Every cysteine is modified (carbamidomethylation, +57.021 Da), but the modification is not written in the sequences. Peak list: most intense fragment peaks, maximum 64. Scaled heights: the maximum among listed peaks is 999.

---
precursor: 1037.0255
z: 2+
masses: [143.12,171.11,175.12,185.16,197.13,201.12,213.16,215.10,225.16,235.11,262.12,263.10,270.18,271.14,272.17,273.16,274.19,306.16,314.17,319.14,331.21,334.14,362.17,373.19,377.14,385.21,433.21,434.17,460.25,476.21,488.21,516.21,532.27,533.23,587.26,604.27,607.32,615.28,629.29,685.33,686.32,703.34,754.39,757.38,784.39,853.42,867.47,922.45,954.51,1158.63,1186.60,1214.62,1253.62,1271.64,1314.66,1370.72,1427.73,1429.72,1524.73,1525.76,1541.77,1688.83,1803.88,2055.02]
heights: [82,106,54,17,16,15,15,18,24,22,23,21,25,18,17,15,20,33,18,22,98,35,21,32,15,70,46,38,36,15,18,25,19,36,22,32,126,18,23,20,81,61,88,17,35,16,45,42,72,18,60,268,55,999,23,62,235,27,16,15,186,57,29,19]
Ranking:
- AVVDFNGVGPYSLFFEGVR (prob. 99%)
Calculated monoisotopic mass: 2072.0367 Da | Explained intensity: 85% | Bonds covered: 16 of 18 | Protein: Trypsin-containing gene product A (trypsin A, A0A1T4JH19) | Protein positions: 111-129 | Protein's organism: Nematostella vectensis | Precursor neutral mass: 2072.036 Da
Explained peaks: 143.12 -> a2 | 171.11 -> b2 | 175.12 -> y1 | 201.12 -> internal SL | 215.10 -> internal VD | 235.11 -> internal DF-CO | 262.12 -> internal FN | 263.10 -> internal DF | 270.18 -> b3 | 271.14 -> internal NGV | 274.19 -> y2 | 314.17 -> internal VVD | 319.14 -> internal FNG | 331.21 -> y3 | 334.14 -> internal FEG | 362.17 -> internal VDF | 377.14 -> internal DFN | 385.21 -> b4 | 433.21 -> internal FEGV | 434.17 -> internal DFNG | 460.25 -> y4 | 476.21 -> internal VDFN | 532.27 -> b5 | 607.32 -> y5 | 629.29 -> b6-NH3 | 685.33 -> b7-H2O | 686.32 -> b7-NH3 | 703.34 -> b7 | 754.39 -> y6 | 867.47 -> y7 | 954.51 -> y8 | 1214.62 -> y10 | 1253.62 -> y11-H2O | 1271.64 -> y11 | 1370.72 -> y12 | 1427.73 -> y13 | 1524.73 -> y14-NH3 | 1541.77 -> y14 | 1688.83 -> y15 | 1803.88 -> y16

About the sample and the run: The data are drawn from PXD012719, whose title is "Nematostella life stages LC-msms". The sample comes from Nematostella vectensis. The protease used was trypsin. The data come from Q Exactive. Note that fragments of known charge are reported as if singly charged.